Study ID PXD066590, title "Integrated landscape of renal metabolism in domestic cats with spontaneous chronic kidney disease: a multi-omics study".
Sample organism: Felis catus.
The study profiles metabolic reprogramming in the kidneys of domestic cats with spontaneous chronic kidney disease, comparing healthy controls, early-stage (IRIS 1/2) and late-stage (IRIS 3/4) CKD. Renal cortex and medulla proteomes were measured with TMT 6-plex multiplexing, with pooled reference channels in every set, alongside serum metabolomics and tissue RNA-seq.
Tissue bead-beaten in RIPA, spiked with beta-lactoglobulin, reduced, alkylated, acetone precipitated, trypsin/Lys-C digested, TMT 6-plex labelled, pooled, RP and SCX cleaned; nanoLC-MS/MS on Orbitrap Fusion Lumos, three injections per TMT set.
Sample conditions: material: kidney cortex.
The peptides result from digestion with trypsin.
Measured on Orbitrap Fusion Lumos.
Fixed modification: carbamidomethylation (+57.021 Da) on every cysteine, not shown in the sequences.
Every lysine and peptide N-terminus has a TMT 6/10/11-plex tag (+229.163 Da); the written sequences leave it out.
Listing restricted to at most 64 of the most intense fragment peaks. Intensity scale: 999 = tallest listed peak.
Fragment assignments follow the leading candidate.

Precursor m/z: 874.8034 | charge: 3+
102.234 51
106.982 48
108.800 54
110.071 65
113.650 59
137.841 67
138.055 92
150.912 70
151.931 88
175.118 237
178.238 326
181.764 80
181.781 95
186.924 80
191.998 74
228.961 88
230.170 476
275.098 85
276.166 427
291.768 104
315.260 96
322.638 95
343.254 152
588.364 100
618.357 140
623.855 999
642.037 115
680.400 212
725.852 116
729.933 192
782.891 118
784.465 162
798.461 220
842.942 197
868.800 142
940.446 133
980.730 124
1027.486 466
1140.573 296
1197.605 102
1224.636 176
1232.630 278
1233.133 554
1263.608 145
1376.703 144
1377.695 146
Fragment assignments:
175.118: y1
940.446: y8
1027.486: y9
1263.608: y11
1376.703: y12
1140.573: y19^2
343.254: b1
623.855: b8^2
680.400: b9^2
729.933: b10^2
798.461: b11^2
1224.636: b19^2
315.260: a1
868.800: precursor-H2O^3
110.071: imm H
230.170: whole tag
1377.695: y12+i
Leading candidate: ISGASEKDIVHSGLAYTMER (90%)
Mods: only the fixed ones; Molecular formula: C108[13C]8H190N28[15N]2O36S; Matched intensity: 52%; Observed mass: 2621.388 Da; Stretches of unproven order: S2-D8, G13-E19